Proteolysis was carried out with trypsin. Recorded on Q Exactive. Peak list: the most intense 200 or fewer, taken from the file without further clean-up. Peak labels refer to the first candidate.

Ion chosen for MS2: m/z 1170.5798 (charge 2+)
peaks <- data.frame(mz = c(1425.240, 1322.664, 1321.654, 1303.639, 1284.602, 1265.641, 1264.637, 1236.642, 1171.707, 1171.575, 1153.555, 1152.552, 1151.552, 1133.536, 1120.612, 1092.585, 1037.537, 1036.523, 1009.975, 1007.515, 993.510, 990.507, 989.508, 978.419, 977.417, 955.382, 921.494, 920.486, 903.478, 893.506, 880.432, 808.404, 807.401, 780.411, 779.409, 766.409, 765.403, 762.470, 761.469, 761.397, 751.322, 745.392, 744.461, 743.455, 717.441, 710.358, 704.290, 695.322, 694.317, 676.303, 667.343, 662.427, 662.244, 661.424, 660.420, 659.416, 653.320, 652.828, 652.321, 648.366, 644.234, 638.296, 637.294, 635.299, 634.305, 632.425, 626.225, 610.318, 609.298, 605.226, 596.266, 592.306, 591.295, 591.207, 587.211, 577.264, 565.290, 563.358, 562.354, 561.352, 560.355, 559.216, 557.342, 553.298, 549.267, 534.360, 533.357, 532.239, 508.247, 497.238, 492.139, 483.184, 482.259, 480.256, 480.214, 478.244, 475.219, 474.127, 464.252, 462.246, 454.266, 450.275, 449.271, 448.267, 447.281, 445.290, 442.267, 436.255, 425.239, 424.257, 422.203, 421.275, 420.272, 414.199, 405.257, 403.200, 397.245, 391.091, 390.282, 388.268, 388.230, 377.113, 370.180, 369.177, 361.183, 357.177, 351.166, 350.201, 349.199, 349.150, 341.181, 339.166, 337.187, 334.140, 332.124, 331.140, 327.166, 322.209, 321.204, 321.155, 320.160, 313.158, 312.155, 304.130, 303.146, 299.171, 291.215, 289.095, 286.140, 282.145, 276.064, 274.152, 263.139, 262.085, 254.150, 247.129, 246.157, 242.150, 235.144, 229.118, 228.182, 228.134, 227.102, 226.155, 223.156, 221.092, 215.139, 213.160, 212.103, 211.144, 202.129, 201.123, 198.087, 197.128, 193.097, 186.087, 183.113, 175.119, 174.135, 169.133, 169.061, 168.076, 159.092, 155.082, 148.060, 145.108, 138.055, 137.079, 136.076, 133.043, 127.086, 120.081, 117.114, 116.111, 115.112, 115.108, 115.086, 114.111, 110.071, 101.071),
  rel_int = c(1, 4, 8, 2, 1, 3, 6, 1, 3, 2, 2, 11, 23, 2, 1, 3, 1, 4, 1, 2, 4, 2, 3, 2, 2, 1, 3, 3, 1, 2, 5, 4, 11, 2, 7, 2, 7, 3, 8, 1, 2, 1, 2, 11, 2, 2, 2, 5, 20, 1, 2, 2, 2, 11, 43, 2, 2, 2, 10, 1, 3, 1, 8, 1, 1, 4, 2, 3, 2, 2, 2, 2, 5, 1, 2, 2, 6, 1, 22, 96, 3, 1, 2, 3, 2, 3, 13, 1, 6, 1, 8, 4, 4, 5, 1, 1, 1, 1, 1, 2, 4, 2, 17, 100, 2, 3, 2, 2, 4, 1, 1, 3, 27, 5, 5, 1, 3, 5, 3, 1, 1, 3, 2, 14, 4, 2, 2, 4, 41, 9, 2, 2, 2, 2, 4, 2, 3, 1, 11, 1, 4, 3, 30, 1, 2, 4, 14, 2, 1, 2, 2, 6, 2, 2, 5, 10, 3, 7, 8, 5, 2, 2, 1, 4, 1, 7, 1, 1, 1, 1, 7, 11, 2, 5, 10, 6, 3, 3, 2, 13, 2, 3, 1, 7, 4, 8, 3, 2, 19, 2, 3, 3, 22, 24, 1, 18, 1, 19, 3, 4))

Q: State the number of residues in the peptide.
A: 20 amino acid residues.

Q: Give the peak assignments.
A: y(1) +E = 148.06 | y(2) +V = 247.13 | b(1) +(itraq4)-G = 202.13 | b(2) +F = 349.20 | b(3) +V = 448.27 | b(4) +L = 561.35 | b(5) +V = 660.42 | b(6) +T = 761.47 | b(7) +C(cam) = 921.49 | b(8) +D = 1036.52 | b(9) +D = 1151.55 | b(10) +L = 1264.64 | b(11) +G = 1321.65 | y(2)-18 = 229.12 | y(5)-18 = 577.26 | b(6)-18 = 743.46 | b(9)-18 = 1133.54 | b(11)-18 = 1303.64 | a(1) = 174.14 | a(2) = 321.20 | a(3) = 420.27 | a(4) = 533.36 | a(5) = 632.43 | a(7) = 893.51 | a(10) = 1236.64 | int(GP-28) = 127.09 | int(GP) = 155.08 | int(PV-28) = 169.13 | int(VT-18) = 183.11 | int(QG) = 186.09 | int(GY-28) = 193.10 | int(PV) = 197.13 | int(VT) = 201.12 | int(VL) = 213.16 | int(GY) = 221.09 | int(YV-28) = 235.14 | int(LQ) = 242.15 | int(GPV) = 254.15 | int(TC(cam)) = 262.09 | int(YV) = 263.14 | int(C(cam)D) = 276.06 | int(DLG) = 286.14 | int(LQG) = 299.17 | int(PVD) = 312.16 | int(GYV) = 320.16 | int(QGY) = 349.15 | int(DLQ) = 357.18 | int(GPVD) = 369.18 | int(TC(cam)D) = 377.11 | int(C(cam)DD) = 391.09 | int(DLQG) = 414.20 | int(PVDL) = 425.24 | int(TC(cam)DD) = 492.14 | int(PVDLQ) = 553.30 | int(PVDLQG) = 610.32 | immonium Q = 101.07 | immonium F = 120.08 | immonium C(cam) = 133.04 | immonium Y = 136.08 | intact tag = 145.11 | reporter ion = 114.11 | reporter ion = 115.11 | reporter ion = 115.11 | reporter ion = 116.11 | reporter ion = 117.11 | immonium Y iso1 = 137.08 | int(PVD) iso1 = 313.16 | a(2) iso1 = 322.21 | b(2) iso1 = 350.20 | int(GPVD) iso1 = 370.18 | a(3) iso1 = 421.28 | b(3) iso1 = 449.27 | b(3) iso2 = 450.28 | a(4) iso1 = 534.36 | b(4) iso1 = 562.35 | b(4) iso2 = 563.36 | b(5) iso1 = 661.42 | b(5) iso2 = 662.43 | b(6)-18 iso1 = 744.46 | b(6) iso1 = 762.47 | b(9) iso1 = 1152.55 | b(9) iso2 = 1153.56 | b(10) iso1 = 1265.64 | b(11) iso1 = 1322.66

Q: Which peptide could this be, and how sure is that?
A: (itraq4)-GFVLVTC(cam)DDLGPVDLQGYVE, confident, 99%

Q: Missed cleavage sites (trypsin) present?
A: None present.

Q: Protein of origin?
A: Probable inactive ribonuclease-like protein 12 (Rnase12, Q5GAM8), residues 126 to 145.